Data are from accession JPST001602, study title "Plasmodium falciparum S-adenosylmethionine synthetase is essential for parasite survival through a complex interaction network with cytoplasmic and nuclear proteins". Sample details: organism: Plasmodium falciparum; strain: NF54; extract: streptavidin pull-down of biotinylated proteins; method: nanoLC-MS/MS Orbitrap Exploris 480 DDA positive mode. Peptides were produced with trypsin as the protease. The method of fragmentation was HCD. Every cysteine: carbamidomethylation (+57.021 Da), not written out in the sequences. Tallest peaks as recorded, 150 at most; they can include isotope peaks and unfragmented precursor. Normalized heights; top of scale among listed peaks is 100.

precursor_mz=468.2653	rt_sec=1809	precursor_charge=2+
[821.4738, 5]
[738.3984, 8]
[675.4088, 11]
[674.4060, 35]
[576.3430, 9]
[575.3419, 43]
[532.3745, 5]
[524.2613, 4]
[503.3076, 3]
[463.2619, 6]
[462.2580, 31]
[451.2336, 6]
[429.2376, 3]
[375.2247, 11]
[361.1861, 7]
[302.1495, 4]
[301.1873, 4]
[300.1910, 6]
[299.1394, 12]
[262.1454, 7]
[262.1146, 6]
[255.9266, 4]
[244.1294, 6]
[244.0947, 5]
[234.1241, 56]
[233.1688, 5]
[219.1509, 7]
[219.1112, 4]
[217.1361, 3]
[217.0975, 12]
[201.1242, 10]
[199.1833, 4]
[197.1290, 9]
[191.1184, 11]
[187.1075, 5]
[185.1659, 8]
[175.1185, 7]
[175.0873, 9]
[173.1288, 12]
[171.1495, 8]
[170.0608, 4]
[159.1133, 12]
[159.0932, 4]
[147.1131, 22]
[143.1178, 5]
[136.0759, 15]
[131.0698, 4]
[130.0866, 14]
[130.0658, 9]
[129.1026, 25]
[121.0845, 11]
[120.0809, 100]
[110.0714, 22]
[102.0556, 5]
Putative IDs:
1. NFVISLDK, 0.99
Formula: C43H70N10O13
Monoisotopic mass: 934.5124 Da
Bonds covered: 6 of 7
Fragment ions: 120.0809 immonium F | 121.0845 immonium F iso1 | 129.1026 y1-H2O | 130.0866 y1-NH3 | 147.1131 y1 | 173.1288 IS-CO internal | 201.1242 IS internal | 234.1241 a2 | 244.1294 y2-H2O | 262.1146 b2 | 300.1910 VIS internal | 361.1861 b3 | 375.2247 y3 | 429.2376 ISLD internal | 462.2580 y4 | 463.2619 y4 iso1 | 575.3419 y5 | 576.3430 y5 iso1 | 674.4060 y6 | 675.4088 y6 iso1 | 821.4738 y7